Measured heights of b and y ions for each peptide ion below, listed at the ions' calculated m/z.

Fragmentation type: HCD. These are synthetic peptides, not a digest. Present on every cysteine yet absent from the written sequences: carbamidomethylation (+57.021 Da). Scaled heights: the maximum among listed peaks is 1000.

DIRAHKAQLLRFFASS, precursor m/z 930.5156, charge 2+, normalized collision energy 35
> <mz>229.118</mz><i>48</i> <b2>
> <mz>385.219</mz><i>88</i> <b3>
> <mz>573.841</mz><i>20</i> <b10²⁺>
> <mz>593.315</mz><i>51</i> <b5>
> <mz>651.891</mz><i>57</i> <b11²⁺>
> <mz>714.357</mz><i>22</i> <y6>
> <mz>721.410</mz><i>25</i> <b6>
> <mz>725.425</mz><i>25</i> <b12²⁺>
> <mz>816.460</mz><i>32</i> <y14²⁺>
> <mz>873.002</mz><i>1000</i> <y15²⁺>
> <mz>877.994</mz><i>70</i> <b15²⁺>
> <mz>1139.621</mz><i>57</i> <y10>
> <mz>1267.716</mz><i>37</i> <y11>
> <mz>1475.812</mz><i>29</i> <y13>

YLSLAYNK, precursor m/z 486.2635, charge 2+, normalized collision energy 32
> <mz>147.113</mz><i>52</i> <y1>
> <mz>261.156</mz><i>325</i> <y2>
> <mz>277.155</mz><i>212</i> <b2>
> <mz>348.190</mz><i>16</i> <y6²⁺>
> <mz>364.187</mz><i>53</i> <b3>
> <mz>424.219</mz><i>273</i> <y3>
> <mz>495.256</mz><i>275</i> <y4>
> <mz>548.308</mz><i>4</i> <b5>
> <mz>608.340</mz><i>128</i> <y5>
> <mz>695.372</mz><i>1000</i> <y6>
> <mz>808.456</mz><i>183</i> <y7>

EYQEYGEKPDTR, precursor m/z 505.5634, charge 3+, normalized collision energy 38
> <mz>175.119</mz><i>198</i> <y1>
> <mz>244.627</mz><i>30</i> <y4²⁺>
> <mz>276.167</mz><i>54</i> <y2>
> <mz>308.674</mz><i>120</i> <y5²⁺>
> <mz>391.194</mz><i>68</i> <y3>
> <mz>401.706</mz><i>147</i> <y7²⁺>
> <mz>421.172</mz><i>45</i> <b3>
> <mz>483.238</mz><i>171</i> <y8²⁺>
> <mz>488.246</mz><i>1000</i> <y4>
> <mz>547.759</mz><i>29</i> <y9²⁺>
> <mz>616.341</mz><i>157</i> <y5>
> <mz>745.384</mz><i>36</i> <y6>
> <mz>802.405</mz><i>161</i> <y7>
> <mz>965.469</mz><i>76</i> <y8>

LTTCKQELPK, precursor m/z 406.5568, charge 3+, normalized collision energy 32
> <mz>147.113</mz><i>224</i> <y1>
> <mz>215.139</mz><i>106</i> <b2>
> <mz>244.166</mz><i>1000</i> <y2>
> <mz>357.250</mz><i>108</i> <y3>
> <mz>366.689</mz><i>18</i> <b6²⁺>
> <mz>371.727</mz><i>30</i> <y6²⁺>
> <mz>451.742</mz><i>210</i> <y7²⁺>
> <mz>486.292</mz><i>55</i> <y4>
> <mz>487.752</mz><i>128</i> <b8²⁺>
> <mz>502.266</mz><i>220</i> <y8²⁺>
> <mz>536.279</mz><i>127</i> <b9²⁺>
> <mz>552.790</mz><i>187</i> <y9²⁺>
> <mz>614.351</mz><i>127</i> <y5>
> <mz>732.371</mz><i>24</i> <b6>
> <mz>742.446</mz><i>191</i> <y6>
> <mz>861.413</mz><i>71</i> <b7>
> <mz>902.476</mz><i>120</i> <y7>
> <mz>1003.524</mz><i>16</i> <y8>

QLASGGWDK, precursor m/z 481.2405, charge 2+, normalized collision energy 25
> <mz>147.113</mz><i>97</i> <y1>
> <mz>242.150</mz><i>171</i> <b2>
> <mz>262.140</mz><i>118</i> <y2>
> <mz>313.187</mz><i>53</i> <b3>
> <mz>325.151</mz><i>91</i> <y6²⁺>
> <mz>360.669</mz><i>238</i> <y7²⁺>
> <mz>417.211</mz><i>19</i> <y8²⁺>
> <mz>448.219</mz><i>42</i> <y3>
> <mz>505.241</mz><i>132</i> <y4>
> <mz>562.262</mz><i>575</i> <y5>
> <mz>649.294</mz><i>780</i> <y6>
> <mz>720.331</mz><i>1000</i> <y7>
> <mz>815.368</mz><i>25</i> <b8>
> <mz>833.415</mz><i>95</i> <y8>

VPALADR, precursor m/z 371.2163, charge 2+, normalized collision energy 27
> <mz>175.119</mz><i>58</i> <y1>
> <mz>197.128</mz><i>54</i> <b2>
> <mz>268.166</mz><i>16</i> <b3>
> <mz>290.146</mz><i>12</i> <y2>
> <mz>321.682</mz><i>1000</i> <y6²⁺>
> <mz>361.183</mz><i>86</i> <y3>
> <mz>474.267</mz><i>223</i> <y4>
> <mz>545.304</mz><i>357</i> <y5>
> <mz>642.357</mz><i>198</i> <y6>

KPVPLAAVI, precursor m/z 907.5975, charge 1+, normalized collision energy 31
> <mz>226.155</mz><i>115</i> <b2>
> <mz>231.170</mz><i>44</i> <y2>
> <mz>325.223</mz><i>877</i> <b3>
> <mz>373.245</mz><i>29</i> <y4>
> <mz>422.276</mz><i>87</i> <b4>
> <mz>535.360</mz><i>299</i> <b5>
> <mz>583.381</mz><i>1000</i> <y6>
> <mz>606.397</mz><i>571</i> <b6>
> <mz>677.434</mz><i>893</i> <b7>
> <mz>682.450</mz><i>49</i> <y7>
> <mz>776.503</mz><i>982</i> <b8>
> <mz>779.503</mz><i>87</i> <y8>